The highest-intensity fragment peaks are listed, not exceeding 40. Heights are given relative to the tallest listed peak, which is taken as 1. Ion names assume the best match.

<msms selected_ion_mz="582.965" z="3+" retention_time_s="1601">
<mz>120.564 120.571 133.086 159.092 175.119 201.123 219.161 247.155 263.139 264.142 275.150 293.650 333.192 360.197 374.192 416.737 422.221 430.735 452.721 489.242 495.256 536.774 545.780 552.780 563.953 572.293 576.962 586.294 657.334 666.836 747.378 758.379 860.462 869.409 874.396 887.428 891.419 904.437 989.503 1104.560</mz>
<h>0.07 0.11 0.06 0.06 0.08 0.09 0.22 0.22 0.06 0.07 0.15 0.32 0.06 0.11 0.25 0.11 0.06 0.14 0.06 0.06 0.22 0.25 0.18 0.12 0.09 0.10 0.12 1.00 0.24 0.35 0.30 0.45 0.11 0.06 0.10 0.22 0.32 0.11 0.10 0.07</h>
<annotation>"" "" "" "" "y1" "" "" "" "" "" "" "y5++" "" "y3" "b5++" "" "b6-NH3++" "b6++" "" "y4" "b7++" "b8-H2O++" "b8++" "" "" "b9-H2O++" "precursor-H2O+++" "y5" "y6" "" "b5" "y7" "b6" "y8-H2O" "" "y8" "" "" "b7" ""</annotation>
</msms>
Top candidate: [Carbamidomethyl]-REKFEIETAPENAR
Posterior probability: 30%
Could also be: REK[Carbamidomethyl]FEIETAPENAR (25%); REKFE[Carbamidomethyl]IETAPENAR (10%); RE[Carbamidomethyl]KFEIETAPENAR (10%)
Localization is not certain.

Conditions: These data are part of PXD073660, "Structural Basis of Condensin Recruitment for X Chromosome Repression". Organism: Caenorhabditis elegans. Recorded for this sample: treatment: BS3 cross-linking; dose: 0.5 mM BS3; extract: in-gel trypsin digest of cross-linked bands. Enzyme used for proteolysis: trypsin. Data were collected on Orbitrap Ascend.